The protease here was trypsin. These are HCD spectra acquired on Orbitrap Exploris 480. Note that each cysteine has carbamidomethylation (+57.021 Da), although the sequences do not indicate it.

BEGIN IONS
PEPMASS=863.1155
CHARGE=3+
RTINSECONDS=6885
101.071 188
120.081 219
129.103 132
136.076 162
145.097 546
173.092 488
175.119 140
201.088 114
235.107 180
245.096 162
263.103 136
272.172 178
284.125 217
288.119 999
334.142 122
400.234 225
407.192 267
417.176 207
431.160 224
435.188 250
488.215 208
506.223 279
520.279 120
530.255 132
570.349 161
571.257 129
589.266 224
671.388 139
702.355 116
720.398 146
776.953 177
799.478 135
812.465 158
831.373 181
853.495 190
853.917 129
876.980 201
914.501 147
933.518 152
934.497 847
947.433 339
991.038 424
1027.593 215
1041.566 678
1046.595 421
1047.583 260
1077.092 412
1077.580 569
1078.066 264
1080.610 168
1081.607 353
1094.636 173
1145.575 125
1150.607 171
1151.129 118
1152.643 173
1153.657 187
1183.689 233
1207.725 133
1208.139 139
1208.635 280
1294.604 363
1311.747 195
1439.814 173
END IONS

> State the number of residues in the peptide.
It contains 24 residues.

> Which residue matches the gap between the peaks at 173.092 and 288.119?
Gap of 115.027 observed, consistent with residue mass 115.027 for aspartate (D).

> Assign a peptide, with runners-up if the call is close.
TADFATIDEAIQQGVLDKTAVQPR
Match confidence: very strong, 99%

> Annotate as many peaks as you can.
b3 = 288.119, y17++ = 934.497, y19++ = 1041.566, a2 = 145.097, b2 = 173.092, y18++ = 991.038, y20++ = 1077.092, y22++ 13C = 1208.635, b5 = 506.223, a4 = 407.192, b4 = 435.188, y11 = 1183.689, y3 = 400.234, b6-H2O = 589.266, immonium F = 120.081, y9 = 1027.593, b5-H2O = 488.215, b4-H2O = 417.176, y16++ = 876.980, y12 = 1311.747, immonium Q = 101.071, int DF-CO = 235.107, y2 = 272.172, y14++ = 776.953, y13 = 1439.814, y21++ = 1150.607, y15++ = 812.465, y8 = 914.501, y13++ = 720.398, y1 = 175.119, y22++ = 1208.139, y6 = 671.388, int DF = 263.103, y7 = 799.478, int ADF = 334.142, b7-H2O = 702.355, int EA = 201.088

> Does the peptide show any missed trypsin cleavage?
Total missed: 1 (after K18).

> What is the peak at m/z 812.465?
The peak at m/z 812.465 comes from y15++, that is, the last 15 residues (AIQQGVLDKTAVQPR), charge 2+.

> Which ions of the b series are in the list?
b2, b3, b4 and b5.

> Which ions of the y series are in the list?
y1, y2, y3, y6, y7, y8, y9, y11, y12, y13, y14, y15, y16, y17, y18, y19, y20, y21 and y22.